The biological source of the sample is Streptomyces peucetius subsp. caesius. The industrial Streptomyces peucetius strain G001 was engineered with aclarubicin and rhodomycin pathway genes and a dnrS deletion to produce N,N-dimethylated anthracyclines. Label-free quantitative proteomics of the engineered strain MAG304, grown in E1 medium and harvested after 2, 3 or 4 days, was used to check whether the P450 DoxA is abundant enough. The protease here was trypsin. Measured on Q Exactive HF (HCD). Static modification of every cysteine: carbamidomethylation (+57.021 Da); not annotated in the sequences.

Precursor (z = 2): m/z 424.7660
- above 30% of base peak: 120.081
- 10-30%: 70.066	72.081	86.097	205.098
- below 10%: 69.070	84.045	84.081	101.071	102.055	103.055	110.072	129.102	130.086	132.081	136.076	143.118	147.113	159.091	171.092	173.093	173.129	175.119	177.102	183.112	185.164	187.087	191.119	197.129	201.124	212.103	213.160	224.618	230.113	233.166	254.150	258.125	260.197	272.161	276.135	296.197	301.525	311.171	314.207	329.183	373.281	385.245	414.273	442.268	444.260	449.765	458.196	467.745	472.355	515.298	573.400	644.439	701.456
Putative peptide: FGATVLLK
Match confidence: 99%
Modified residues: none; Elemental formula: C41H69N9O10; Precursor error: +0.8 ppm; Intensity explained: 79%; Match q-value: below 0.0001; Precursor neutral mass: 847.517 Da; Residues the ladder does not order: none
Peak identities: 72.08 -> V immonium; 84.08 -> K-NH3 immonium; 86.10 -> L/I immonium; 120.08 -> F immonium; 129.10 -> y(1)-H2O; 130.09 -> y(1)-NH3; 147.11 -> y(1); 173.09 -> AT internal; 173.13 -> TV-CO internal; 177.10 -> a(2); 183.11 -> TV-H2O internal; 185.16 -> VL-CO internal; 187.09 -> b(2)-H2O; 201.12 -> TV internal; 205.10 -> b(2); 212.10 -> GAT-H2O internal; 213.16 -> VL internal; 230.11 -> GAT internal; 254.15 -> ATV-H2O internal; 258.13 -> b(3)-H2O; 260.20 -> y(2); 272.16 -> ATV internal; 276.14 -> b(3); 314.21 -> y(6)-NH3++; 329.18 -> GATV internal; 373.28 -> y(3); 385.25 -> ATVL internal; 472.36 -> y(4); 573.40 -> y(5); 644.44 -> y(6); 701.46 -> y(7)